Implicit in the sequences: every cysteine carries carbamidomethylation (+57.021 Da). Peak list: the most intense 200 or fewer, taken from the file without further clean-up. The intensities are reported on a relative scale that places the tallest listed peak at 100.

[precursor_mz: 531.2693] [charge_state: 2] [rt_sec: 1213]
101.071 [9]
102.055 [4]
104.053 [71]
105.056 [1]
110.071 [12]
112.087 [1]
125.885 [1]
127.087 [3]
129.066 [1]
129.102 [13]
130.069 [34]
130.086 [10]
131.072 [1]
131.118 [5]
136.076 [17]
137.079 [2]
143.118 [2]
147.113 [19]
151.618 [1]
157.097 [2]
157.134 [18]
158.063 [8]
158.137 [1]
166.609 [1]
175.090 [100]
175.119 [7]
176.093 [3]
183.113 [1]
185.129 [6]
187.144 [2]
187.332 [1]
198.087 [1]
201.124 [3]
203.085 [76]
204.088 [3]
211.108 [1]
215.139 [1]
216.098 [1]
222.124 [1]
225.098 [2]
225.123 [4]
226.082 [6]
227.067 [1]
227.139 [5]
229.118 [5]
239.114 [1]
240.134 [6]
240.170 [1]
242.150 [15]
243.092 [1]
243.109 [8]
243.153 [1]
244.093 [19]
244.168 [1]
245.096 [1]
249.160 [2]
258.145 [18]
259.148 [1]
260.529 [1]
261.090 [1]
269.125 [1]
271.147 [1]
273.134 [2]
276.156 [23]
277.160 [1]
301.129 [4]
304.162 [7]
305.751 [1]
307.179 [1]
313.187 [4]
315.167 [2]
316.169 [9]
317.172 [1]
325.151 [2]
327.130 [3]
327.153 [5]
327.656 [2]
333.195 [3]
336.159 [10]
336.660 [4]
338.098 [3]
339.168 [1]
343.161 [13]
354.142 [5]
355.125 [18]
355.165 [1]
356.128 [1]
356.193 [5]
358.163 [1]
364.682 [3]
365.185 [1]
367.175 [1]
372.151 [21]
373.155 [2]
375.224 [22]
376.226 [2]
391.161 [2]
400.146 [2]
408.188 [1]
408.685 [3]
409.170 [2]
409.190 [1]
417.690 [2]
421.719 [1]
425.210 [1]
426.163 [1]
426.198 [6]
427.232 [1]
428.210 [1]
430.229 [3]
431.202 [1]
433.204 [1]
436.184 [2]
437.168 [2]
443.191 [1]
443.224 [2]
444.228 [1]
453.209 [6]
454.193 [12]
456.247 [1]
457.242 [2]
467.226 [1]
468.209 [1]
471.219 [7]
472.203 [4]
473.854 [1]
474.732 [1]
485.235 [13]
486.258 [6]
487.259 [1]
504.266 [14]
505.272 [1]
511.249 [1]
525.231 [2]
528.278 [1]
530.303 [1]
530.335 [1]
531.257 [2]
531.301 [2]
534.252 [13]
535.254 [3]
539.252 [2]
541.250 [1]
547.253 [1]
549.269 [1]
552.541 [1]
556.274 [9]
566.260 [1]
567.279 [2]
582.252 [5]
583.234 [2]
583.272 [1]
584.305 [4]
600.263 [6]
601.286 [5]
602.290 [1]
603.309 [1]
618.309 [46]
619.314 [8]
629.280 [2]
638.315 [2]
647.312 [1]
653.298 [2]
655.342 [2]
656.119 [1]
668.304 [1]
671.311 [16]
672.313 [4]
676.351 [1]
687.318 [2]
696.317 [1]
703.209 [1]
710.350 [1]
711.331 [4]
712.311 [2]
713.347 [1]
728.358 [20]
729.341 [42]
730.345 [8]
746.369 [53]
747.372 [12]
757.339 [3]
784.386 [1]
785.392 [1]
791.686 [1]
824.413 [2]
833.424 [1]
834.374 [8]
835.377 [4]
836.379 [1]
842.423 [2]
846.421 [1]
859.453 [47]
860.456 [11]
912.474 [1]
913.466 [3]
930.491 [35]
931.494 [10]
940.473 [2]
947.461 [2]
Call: MAIQNEVEK 99%
Molecular formula: C44H76N12O16S
Calculated mass: 1060.5223 Da
Precursor error: +1.6 ppm
Share of listed intensity explained: 70%
Protein: Alpha-actinin-2 (ACTN2, P35609)
Location: 576-584
Species: Homo sapiens
Order not fixed by the main ion series: none
Ion assignments:
- 147.113: y1 +K
- 276.156: y2 +E
- 375.224: y3 +V
- 504.266: y4 +E
- 618.309: y5 +N
- 746.369: y6 +Q
- 859.453: y7 +I
- 430.229: y7++
- 930.491: y8 +A
- 203.085: b2 +MA
- 316.169: b3 +I
- 687.318: b6 +QNE
- 129.102: y1-H2O
- 130.086: y1-NH3
- 258.145: y2-H2O
- 486.258: y4-H2O
- 601.286: y5-NH3
- 728.358: y6-H2O
- 729.341: y6-NH3
- 364.682: y6-H2O++
- 842.423: y7-NH3
- 421.719: y7-NH3++
- 912.474: y8-H2O
- 913.466: y8-NH3
- 175.090: a2
- 157.134: AI-CO internal
- 185.129: AI internal
- 201.124: EV-CO internal
- 211.108: EV-H2O internal
- 216.098: NE-CO internal
- 226.082: NE-H2O internal
- 229.118: EV internal
- 242.150: IQ internal
- 243.109: QN internal
- 244.093: NE internal
- 313.187: AIQ internal
- 325.151: NEV-H2O internal
- 343.161: NEV internal
- 354.142: QNE-H2O internal
- 356.193: IQN internal
- 358.163: EVE internal
- 372.151: QNE internal
- 427.232: AIQN internal
- 471.219: QNEV internal
- 472.203: NEVE internal
- 485.235: IQNE internal
- 101.071: Imm-Q
- 102.055: Imm-E
- 104.053: Imm-M
- 105.056: Imm-M M+1
- 158.137: AI-CO internal M+1
- 176.093: a2 M+1
- 204.088: b2 M+1
- 243.153: IQ internal M+1
- 245.096: NE internal M+1
- 259.148: y2-H2O M+1
- 277.160: y2 M+1
- 317.172: b3 M+1
- 365.185: y6-H2O++ M+1
- 373.155: QNE internal M+1
- 376.226: y3 M+1
- 487.259: y4-H2O M+1
- 505.272: y4 M+1
- 602.290: y5-NH3 M+1
- 619.314: y5 M+1
- 730.345: y6-NH3 M+1
- 747.372: y6 M+1
- 860.456: y7 M+1
- 931.494: y8 M+1

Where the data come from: Sample origin: Homo sapiens. Sample conditions: clinical group: histologically normal; time: adult; material: heart; extract: basic reversed-phase peptide fractionation; method: basic reversed-phase fractionation, LTQ Orbitrap Velos; fraction: 07. Frag. method: HCD.